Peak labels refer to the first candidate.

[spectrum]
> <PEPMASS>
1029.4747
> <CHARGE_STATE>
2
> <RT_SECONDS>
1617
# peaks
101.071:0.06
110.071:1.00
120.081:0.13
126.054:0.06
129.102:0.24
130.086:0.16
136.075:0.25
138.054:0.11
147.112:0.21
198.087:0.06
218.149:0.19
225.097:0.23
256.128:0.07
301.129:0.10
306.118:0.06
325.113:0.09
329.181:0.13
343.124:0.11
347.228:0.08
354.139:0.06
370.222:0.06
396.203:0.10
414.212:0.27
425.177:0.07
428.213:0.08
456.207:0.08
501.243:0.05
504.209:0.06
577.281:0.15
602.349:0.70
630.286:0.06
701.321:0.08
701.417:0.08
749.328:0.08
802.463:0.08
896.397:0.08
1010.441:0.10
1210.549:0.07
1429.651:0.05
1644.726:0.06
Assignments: 147.112 is y1 +K; 218.149 is y2 +A; 577.281 is y5 +TEE; 749.328 is y7 +GD; 896.397 is y8 +F; 1010.441 is y9 +N; 1210.549 is y11 +SI; 1644.726 is y15; 414.212 is b3 +LYH; 501.243 is b4 +S; 630.286 is b5 +E; 701.321 is b6 +A; 129.102 is y1-H2O; 130.086 is y1-NH3; 329.181 is y3-H2O; 396.203 is b3-H2O; 225.097 is internal HS; 301.129 is internal YH; 354.139 is internal HSE; 425.177 is internal HSEA; 110.071 is immonium H; 120.081 is immonium F; 136.075 is immonium Y
Ranking:
1. LYHSEAFSINFGDTEEAK	near certain, 99%
Modified residues: none | Chemical formula: C92H132N22O32 | Precursor error: -1.4 ppm | Cleavages seen: 11 of 17 | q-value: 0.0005 | Order taken from the database: L1-H3, S8-I9, G12-D13, T14-E16

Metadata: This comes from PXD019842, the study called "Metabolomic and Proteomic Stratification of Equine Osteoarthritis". The sample was sourced from Equus caballus. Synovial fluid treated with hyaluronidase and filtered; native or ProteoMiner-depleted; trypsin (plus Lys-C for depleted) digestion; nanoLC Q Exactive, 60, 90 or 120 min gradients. Sample details: material: synovial fluid; extract: ProteoMiner depleted. For digestion, trypsin was used. Measurements were performed with Q Exactive as the instrument.